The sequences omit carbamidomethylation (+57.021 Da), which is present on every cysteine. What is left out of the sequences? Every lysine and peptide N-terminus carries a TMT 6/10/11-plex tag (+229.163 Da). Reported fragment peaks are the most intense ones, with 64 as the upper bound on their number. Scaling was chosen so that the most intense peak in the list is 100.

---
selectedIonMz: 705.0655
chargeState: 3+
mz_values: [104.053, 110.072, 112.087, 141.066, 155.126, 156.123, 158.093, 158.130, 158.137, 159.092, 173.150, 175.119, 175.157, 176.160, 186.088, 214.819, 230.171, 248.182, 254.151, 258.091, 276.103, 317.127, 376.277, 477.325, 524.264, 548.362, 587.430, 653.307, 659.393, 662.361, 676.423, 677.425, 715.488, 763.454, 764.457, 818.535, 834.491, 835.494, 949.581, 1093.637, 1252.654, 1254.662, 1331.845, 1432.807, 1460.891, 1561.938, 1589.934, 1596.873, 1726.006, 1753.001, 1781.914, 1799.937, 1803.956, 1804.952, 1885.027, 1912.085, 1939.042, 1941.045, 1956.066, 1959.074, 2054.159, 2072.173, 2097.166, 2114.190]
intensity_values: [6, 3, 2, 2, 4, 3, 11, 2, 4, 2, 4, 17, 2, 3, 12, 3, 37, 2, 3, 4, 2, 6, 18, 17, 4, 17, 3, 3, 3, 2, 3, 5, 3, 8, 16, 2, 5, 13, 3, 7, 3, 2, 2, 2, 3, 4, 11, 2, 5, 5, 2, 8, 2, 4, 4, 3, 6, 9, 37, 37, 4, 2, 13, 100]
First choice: KQMQKEEYWR (probable, 90%)
Chemical formula: C87[13C]12H156N21[15N]3O24S
Monoisotopic mass: 2112.1759 Da
Mass error: -0.6 ppm
Explained intensity: 21%
Backbone bonds with an ion: 7 of 9
Organism: Homo sapiens
Fragment matches: 104.053: imm. M, 112.087: imm. R-NH3, 158.093: y1-NH3, 159.092: imm. W, 175.119: y1, 230.171: intact tag, 524.264: y3, 587.430: b1, 653.307: y4, 715.488: b2, 818.535: a3, 1331.845: b5, 1460.891: b6, 1561.938: a7, 1589.934: b7, 1753.001: b8

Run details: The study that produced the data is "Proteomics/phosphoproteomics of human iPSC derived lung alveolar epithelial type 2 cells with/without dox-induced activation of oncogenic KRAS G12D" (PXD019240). Sample from Homo sapiens. The protease used was trypsin. The instrument in this experiment was Q Exactive HF-X. Peaks come from MaxQuant's processed lists, in which most multiply charged fragments are given as 1+.